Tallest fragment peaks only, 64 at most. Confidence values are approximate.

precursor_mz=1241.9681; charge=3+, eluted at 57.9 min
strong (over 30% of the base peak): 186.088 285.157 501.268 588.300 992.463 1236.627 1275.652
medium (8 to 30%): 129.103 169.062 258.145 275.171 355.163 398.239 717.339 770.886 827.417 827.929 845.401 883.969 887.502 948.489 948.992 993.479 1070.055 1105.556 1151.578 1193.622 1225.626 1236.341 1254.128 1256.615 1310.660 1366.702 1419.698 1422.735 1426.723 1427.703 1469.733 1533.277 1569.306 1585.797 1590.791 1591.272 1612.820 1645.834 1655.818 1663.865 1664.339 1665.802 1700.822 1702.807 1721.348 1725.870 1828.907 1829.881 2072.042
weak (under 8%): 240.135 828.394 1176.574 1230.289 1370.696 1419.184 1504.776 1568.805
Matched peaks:
m/z 275.17: y(2)+ +QK
m/z 501.27: y(4)+ +PE
m/z 588.30: y(5)+ +S
m/z 717.34: y(6)+ +E
m/z 845.40: y(7)+ +Q
m/z 992.46: y(8)+ +F
m/z 1105.56: y(9)+ +L
m/z 1275.65: y(11)+ +GL
m/z 1422.74: y(12)+ +F
m/z 1585.80: y(13)+ +Y
m/z 1700.82: y(14)+ +D
m/z 1828.91: y(15)+ +K
m/z 1419.18: y(23)++
m/z 186.09: b(2)+ +GQ
m/z 285.16: b(3)+ +V
m/z 398.24: b(4)+ +L
m/z 887.50: b(8)+
m/z 1176.57: b(10)+ +C(+57.02)E
m/z 1426.72: b(12)+ +HL
m/z 770.89: b(13)++ +N
m/z 827.42: b(14)++ +L
m/z 883.97: b(15)++ +L
m/z 948.49: b(16)++ +E
m/z 1070.06: b(18)++ +KD
m/z 1151.58: b(19)++ +Y
m/z 1366.70: b(23)++
m/z 1568.81: b(26)++ +FQE
m/z 129.10: y(1)-H2O+
m/z 258.15: y(2)-NH3+
m/z 169.06: b(2)-NH3+
m/z 355.16: internal-PEQ
m/z 948.99: b(16)++ isotope
m/z 1569.31: b(26)++ isotope
Call: GQVLFDKVC(+57.02)EHLNLLEKDYFGLLFQESPEQK
Match confidence: 0.99
Competing matches: n/a
Modified residues: carbamidomethylation on C9 | Calculated monoisotopic mass: 3722.8654 Da | Error: +4.6 ppm | Source protein: Band 4.1-like protein 2 (EPB41L2, O43491) | Protein positions: 240-270 | Precursor neutral mass: 3722.882 Da | Residues whose order the peaks leave open: G1-Q2, F5-V8, C9-E10, H11-L12, G21-L22, P28-E29, Q30-K31

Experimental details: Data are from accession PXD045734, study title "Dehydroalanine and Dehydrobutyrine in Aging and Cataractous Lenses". Material from Homo sapiens was analysed. Sample conditions: material: lens fiber cells; extract: urea-insoluble fraction; lens region: outer nucleus. Digestion: trypsin. Instrument: Q Exactive, HCD.